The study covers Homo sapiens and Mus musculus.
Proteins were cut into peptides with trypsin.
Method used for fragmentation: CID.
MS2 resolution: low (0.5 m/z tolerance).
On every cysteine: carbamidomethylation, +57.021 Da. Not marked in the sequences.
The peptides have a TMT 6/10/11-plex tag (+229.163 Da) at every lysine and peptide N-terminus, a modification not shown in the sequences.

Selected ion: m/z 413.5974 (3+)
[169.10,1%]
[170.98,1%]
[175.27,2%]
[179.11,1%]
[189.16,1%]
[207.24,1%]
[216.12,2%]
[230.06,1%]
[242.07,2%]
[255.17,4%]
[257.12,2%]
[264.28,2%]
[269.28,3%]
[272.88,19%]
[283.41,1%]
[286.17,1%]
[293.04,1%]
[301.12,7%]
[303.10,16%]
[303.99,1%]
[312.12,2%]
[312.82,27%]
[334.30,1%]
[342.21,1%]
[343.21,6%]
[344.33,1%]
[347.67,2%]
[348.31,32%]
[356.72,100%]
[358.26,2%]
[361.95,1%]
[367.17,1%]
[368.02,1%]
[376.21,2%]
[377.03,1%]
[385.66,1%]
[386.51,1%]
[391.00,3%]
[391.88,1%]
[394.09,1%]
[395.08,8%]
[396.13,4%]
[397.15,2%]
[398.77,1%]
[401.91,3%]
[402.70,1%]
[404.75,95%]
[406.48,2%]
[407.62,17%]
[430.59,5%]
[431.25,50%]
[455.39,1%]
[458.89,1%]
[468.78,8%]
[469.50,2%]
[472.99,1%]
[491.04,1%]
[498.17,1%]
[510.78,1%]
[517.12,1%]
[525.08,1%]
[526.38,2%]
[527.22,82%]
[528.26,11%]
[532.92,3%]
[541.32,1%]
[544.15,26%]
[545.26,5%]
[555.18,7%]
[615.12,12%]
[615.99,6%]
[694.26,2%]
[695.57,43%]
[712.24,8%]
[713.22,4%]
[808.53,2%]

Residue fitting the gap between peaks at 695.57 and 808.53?
Here the gap is 112.96, a match for leucine or isoleucine (L/I) with its residue mass of 113.08.

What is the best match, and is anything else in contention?
LALPALQQR, very high

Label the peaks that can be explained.
356.72 (y6^2+) | 404.75 (b6^2+) | 527.22 (b3) | 431.25 (y3) | 695.57 (b5) | 348.31 (b5^2+) | 312.82 (b4^2+) | 544.15 (y4) | 272.88 (y4^2+) | 407.62 (precursor-18^3+) | 303.10 (y2) | 615.12 (y5) | 528.26 (b3 M+1) | 712.24 (y6) | 468.78 (b7^2+) | 343.21 (b1) | 615.99 (y5 M+1) | 545.26 (y4 M+1) | 713.22 (y6 M+1) | 532.92 (b8^2+) | 808.53 (b6) | 216.12 (y3^2+)

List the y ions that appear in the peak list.
y2, y3, y4, y5 and y6.